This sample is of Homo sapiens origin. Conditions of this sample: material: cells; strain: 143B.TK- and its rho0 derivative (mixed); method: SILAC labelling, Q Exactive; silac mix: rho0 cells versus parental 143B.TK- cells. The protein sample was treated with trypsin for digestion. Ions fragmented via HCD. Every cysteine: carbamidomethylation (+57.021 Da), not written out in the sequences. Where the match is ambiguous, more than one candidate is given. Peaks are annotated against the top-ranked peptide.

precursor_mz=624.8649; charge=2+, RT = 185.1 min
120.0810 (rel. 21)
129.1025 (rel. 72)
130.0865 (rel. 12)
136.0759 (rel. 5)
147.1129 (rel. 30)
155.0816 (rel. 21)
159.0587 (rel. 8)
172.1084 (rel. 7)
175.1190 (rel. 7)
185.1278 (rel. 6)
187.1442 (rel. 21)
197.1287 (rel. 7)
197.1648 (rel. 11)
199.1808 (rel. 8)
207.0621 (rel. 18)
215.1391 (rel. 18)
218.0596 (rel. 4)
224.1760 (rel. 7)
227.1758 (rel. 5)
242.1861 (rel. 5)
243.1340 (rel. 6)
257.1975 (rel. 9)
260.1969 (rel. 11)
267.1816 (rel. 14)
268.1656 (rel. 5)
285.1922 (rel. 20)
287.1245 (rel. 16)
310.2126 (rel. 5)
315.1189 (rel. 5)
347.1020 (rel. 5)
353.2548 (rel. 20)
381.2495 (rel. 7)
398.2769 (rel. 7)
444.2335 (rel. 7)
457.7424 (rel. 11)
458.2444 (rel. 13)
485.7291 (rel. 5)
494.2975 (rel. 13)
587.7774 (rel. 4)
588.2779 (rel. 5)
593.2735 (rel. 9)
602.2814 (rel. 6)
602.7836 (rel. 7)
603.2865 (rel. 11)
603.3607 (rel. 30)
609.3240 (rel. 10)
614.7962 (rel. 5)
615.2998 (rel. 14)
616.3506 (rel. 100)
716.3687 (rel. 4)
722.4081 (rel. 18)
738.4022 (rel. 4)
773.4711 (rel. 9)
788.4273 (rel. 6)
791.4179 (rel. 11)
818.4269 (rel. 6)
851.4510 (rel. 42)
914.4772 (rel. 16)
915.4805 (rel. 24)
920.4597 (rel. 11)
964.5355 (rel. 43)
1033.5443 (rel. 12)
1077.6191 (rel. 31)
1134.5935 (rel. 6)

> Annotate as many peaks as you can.
| m/z | ion |
|---|---|
| 147.1129 | y_1 |
| 260.1969 | y_2 |
| 494.2975 | y_4 |
| 609.3240 | y_5 |
| 722.4081 | y_6 |
| 851.4510 | y_7 |
| 964.5355 | y_8 |
| 1077.6191 | y_9 |
| 172.1084 | b_1 |
| 285.1922 | b_2 |
| 398.2769 | b_3 |
| 129.1025 | y_1-18 |
| 130.0865 | y_1-17 |
| 242.1861 | y_2-18 |
| 267.1816 | b_2-18 |
| 268.1656 | b_2-17 |
| 381.2495 | b_3-17 |
| 738.4022 | b_6-17 |
| 257.1975 | a_2 |
| 616.3506 | prec-17^2 |
| 199.1808 | int LL-28 |
| 215.1391 | int LE-28 |
| 227.1758 | int LL |
| 243.1340 | int LE |
| 120.0810 | Imm-F |

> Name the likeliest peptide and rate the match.
[Carbamyl]-KLLELDSFLK [99%]

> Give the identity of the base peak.
The m/z 616.3506 peak is prec-17^2, meaning the whole peptide after loss of ammonia.

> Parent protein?
Proteasome activator complex subunit 3 (PSME3, P61289), residues 37 to 46.

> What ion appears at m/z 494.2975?
Ion y_4 is the peak at m/z 494.2975: the last 4 residues (SFLK), charge 1+.